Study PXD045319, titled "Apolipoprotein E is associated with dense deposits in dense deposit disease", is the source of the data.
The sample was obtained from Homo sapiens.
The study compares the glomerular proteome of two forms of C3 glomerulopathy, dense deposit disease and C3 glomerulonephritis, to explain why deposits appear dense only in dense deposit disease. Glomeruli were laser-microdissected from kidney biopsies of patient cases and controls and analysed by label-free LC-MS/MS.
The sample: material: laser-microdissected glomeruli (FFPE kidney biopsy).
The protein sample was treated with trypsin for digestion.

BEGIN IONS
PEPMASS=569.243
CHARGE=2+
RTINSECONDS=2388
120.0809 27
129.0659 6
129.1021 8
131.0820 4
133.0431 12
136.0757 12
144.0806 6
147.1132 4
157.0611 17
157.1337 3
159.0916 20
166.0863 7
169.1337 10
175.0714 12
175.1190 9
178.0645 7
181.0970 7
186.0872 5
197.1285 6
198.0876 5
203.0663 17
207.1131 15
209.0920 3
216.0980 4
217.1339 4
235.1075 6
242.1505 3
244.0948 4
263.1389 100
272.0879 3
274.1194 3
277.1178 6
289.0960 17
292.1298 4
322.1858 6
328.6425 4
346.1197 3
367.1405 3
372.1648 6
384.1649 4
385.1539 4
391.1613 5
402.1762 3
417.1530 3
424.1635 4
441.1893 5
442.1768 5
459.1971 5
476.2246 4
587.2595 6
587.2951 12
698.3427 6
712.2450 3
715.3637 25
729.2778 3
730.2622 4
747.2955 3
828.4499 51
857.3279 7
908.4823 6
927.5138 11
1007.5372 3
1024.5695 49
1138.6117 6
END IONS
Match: QSWGQC[+57.0215]QPF [0.99]
Calculated monoisotopic mass: 1136.4709 Da
Share of listed intensity explained: 37%
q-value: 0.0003
Protein's organism: Homo sapiens
Order not shown by the fragments: Q1-S2
What each peak is: y(1) = 166.0863, y(2) = 263.1389, b(2) = 216.0980, b(3) = 402.1762, b(4) = 459.1971, b(5) = 587.2595, b(6) = 747.2955, b(2)-H2O = 198.0876, b(3)-H2O = 384.1649, b(3)-NH3 = 385.1539, b(4)-H2O = 441.1893, b(4)-NH3 = 442.1768, b(6)-H2O = 729.2778, b(6)-NH3 = 730.2622, b(7)-H2O = 857.3279, internal GQC[+57.0215] = 346.1197, internal WGQ = 372.1648, internal QC[+57.0215]Q = 417.1530, imm. F = 120.0809, imm. C(cam) = 133.0431, imm. W = 159.0916